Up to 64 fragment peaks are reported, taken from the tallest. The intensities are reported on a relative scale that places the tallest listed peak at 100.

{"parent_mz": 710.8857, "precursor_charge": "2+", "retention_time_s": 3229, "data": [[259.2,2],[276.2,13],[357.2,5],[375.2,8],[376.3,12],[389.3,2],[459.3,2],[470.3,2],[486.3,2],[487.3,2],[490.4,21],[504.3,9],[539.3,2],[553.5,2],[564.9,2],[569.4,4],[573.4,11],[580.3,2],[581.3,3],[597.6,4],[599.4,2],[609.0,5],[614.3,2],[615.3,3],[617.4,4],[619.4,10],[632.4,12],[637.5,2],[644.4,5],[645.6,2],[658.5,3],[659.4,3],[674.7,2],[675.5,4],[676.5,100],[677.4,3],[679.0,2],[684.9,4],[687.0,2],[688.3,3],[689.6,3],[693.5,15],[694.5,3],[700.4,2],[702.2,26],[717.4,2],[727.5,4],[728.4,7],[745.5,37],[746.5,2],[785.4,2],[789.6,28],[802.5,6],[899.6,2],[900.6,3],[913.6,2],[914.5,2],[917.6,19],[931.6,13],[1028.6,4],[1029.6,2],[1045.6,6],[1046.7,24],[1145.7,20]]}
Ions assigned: [(376.3, "y1 +K[TMT6plex]"), (490.4, "y2 +N"), (619.4, "y3 +E"), (676.5, "y4 +G"), (789.6, "y5 +I"), (917.6, "y6 +Q"), (459.3, "y6(2+)"), (1046.7, "y7 +E"), (1145.7, "y8 +V"), (573.4, "y8(2+)"), (276.2, "b2 +FQ"), (375.2, "b3 +V"), (504.3, "b4 +E"), (632.4, "b5 +Q"), (745.5, "b6 +I"), (802.5, "b7 +G"), (931.6, "b8 +E"), (1045.6, "b9 +N"), (658.5, "y4-18"), (899.6, "y6-18"), (900.6, "y6-17"), (259.2, "b2-17"), (357.2, "b3-18"), (486.3, "b4-18"), (487.3, "b4-17"), (614.3, "b5-18"), (615.3, "b5-17"), (727.5, "b6-18"), (728.4, "b6-17"), (785.4, "b7-17"), (702.2, "precursor-18(2+)"), (677.4, "y4 M+1"), (746.5, "b6 M+1")]
Assignment: FQVEQIGENK[TMT6plex]
Confidence: 99%
Modifications: a TMT 6/10/11-plex tag on K10
Calculated monoisotopic mass: 1419.7561 Da
Precursor mass error: +0.5 ppm
Matched intensity: 81%
Backbone bonds with an ion: 8 of 9
Protein's organism: Homo sapiens
Order not fixed by the main ion series: F1-Q2

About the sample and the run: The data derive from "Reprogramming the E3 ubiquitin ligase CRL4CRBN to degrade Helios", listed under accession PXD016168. The sample under study is from Homo sapiens. The proteins underwent trypsin digestion. Instrument and fragmentation method: Orbitrap Fusion Lumos, CID. Fragment tolerance: 0.5 m/z.